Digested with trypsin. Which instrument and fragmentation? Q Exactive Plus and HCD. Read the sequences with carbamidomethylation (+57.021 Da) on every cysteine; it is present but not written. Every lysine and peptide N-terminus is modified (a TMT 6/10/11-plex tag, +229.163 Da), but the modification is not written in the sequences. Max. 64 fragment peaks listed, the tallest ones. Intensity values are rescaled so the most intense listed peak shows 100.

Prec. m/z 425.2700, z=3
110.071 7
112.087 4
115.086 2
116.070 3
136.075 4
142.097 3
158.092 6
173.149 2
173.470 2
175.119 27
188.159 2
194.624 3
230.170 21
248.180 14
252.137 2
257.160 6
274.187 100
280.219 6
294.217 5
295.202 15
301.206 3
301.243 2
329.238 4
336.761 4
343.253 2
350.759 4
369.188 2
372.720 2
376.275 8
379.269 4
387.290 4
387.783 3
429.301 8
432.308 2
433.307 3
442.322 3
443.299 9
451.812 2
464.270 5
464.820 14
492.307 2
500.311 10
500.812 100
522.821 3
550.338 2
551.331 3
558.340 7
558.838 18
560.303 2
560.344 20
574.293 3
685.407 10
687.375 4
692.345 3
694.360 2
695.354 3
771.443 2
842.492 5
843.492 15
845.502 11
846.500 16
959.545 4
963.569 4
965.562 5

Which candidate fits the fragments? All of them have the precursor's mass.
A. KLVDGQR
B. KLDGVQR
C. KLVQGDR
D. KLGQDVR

Select D (KLGQDVR). Matched b and y ions: 6 for A, 6 for B, 6 for C and 9 for D.

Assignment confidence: 0.99
Ion assignments: 112.087 R-NH3 immonium, 158.092 y1-NH3, 175.119 y1, 230.170 cleaved tag, 257.160 y2-NH3, 274.187 y2, 294.217 b1++, 350.759 b2++, 379.269 b3++, 443.299 b4++, 500.812 b5++, 574.293 y5, 687.375 y6